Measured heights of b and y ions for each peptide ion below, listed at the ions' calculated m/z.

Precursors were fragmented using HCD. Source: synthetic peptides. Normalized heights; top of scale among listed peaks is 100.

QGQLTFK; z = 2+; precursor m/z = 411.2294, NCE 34
- 147.113  57 y1
- 186.087  1 b2
- 395.229  11 y3
- 427.230  100 b4
- 675.346  34 b6

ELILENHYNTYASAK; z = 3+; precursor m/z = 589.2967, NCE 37
- 147.113  74 y1
- 218.150  39 y2
- 243.134  100 b2
- 270.145  4 y5(2+)
- 305.182  43 y3
- 356.218  9 b3
- 376.219  27 y4
- 527.751  29 y9(2+)
- 539.282  19 y5
- 584.773  14 y10(2+)
- 649.294  12 y11(2+)
- 705.836  30 y12(2+)
- 754.373  36 y7
- 762.378  11 y13(2+)
- 917.436  40 y8
- 1054.495  12 y9
- 1168.538  4 y10

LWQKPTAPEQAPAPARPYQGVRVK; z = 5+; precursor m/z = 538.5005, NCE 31
- 147.113  2 y1
- 300.171  18 b2
- 402.282  1 y3
- 413.235  2 b7(2+)
- 424.251  24 y11(3+)
- 425.251  1 y7(2+)
- 428.229  4 b3
- 461.761  3 b8(2+)
- 480.281  24 y13(3+)
- 501.351  1 y4
- 503.960  3 y14(3+)
- 526.282  9 b9(2+)
- 551.828  1 y9(2+)
- 556.324  1 b4
- 558.372  4 y5
- 587.346  5 y10(2+)
- 590.311  5 b10(2+)
- 622.011  7 y17(3+)
- 625.830  4 b11(2+)
- 635.873  91 y11(2+)
- 645.690  1 y18(3+)
- 671.391  19 y12(2+)
- 711.724  1 y20(3+)
- 719.917  100 y13(2+)
- 754.422  2 y21(3+)
- 754.425  2 b6
- 755.436  14 y14(2+)
- 819.465  6 y15(2+)
- 825.462  10 b7
- 883.987  2 y16(2+)
- 932.513  1 y17(2+)
- 1051.557  1 b9

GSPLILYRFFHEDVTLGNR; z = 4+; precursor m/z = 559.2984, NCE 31
- 145.061  24 b2
- 175.119  7 y1
- 230.137  4 y4(2+)
- 242.114  1 b3
- 280.661  4 y5(2+)
- 289.162  3 y2
- 346.183  50 y3
- 355.198  1 b4
- 459.267  43 y4
- 520.760  8 y9(2+)
- 551.943  2 y13(3+)
- 560.315  100 y5
- 589.637  9 y14(3+)
- 627.332  32 y15(3+)
- 659.383  30 y6
- 665.027  26 y16(3+)
- 666.367  2 b11(2+)
- 697.378  47 y17(3+)
- 745.879  4 y12(2+)
- 774.410  24 y7
- 827.410  16 y13(2+)
- 883.952  28 y14(2+)
- 903.453  12 y8
- 940.494  35 y15(2+)
- 997.036  12 y16(2+)
- 1040.512  1 y9